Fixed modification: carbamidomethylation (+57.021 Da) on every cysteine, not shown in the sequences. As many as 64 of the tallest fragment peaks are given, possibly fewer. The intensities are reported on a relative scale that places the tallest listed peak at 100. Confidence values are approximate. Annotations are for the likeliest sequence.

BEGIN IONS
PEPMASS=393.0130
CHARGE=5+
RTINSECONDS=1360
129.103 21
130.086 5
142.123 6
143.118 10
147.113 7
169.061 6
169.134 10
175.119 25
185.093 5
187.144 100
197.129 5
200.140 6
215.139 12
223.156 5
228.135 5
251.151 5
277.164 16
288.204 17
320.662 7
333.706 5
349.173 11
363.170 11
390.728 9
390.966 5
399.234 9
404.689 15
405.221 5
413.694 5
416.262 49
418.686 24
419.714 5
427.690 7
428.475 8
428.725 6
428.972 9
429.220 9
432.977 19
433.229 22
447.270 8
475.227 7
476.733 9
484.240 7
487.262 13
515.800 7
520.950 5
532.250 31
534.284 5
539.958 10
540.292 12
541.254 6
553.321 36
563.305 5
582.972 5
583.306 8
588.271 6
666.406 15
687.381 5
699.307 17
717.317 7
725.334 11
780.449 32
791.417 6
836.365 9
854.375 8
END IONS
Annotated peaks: 175.12 [y1 +R]; 288.20 [y2 +L]; 416.26 [y3 +Q]; 553.32 [y4 +H]; 277.16 [y4++]; 666.41 [y5 +I]; 333.71 [y5++]; 780.45 [y6 +N]; 390.73 [y6++]; 447.27 [y7++ +I]; 515.80 [y8++ +H]; 520.95 [y13+++]; 539.96 [y14+++ +G]; 582.97 [y15+++ +E]; 215.14 [b2 +TI]; 399.23 [y3-NH3]; 197.13 [b2-H2O]; 187.14 [a2]; 200.14 [IN-CO internal]; 223.16 [HI-CO internal]; 228.14 [IN internal]; 251.15 [HI internal]; 540.29 [y14+++ isotope]; 583.31 [y15+++ isotope]
Candidate: TIEGSGRTEHINIHQLR
Confidence: almost certain
Competing matches: none close
Modifications: none; Formula: C82H137N29O27; Calculated mass: 1960.0239 Da; Share of listed intensity explained: 51%; Bonds covered: 11 of 16; Protein: Hematopoietic lineage cell-specific protein (HCLS1, P14317); Position in protein: 42-58; Protein's organism: Homo sapiens; Precursor neutral mass: 1960.029 Da

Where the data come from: Species of origin: Homo sapiens. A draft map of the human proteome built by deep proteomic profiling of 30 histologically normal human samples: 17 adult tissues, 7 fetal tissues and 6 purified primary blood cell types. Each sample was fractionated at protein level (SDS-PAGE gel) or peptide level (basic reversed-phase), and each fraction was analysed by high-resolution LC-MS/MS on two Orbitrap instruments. Conditions of this sample: clinical group: histologically normal; time: adult; material: natural killer cells; extract: basic reversed-phase peptide fractionation; method: basic reversed-phase fractionation, LTQ Orbitrap Elite; fraction: 28. The proteins were cleaved with trypsin. The technique used to fragment the peptides was HCD.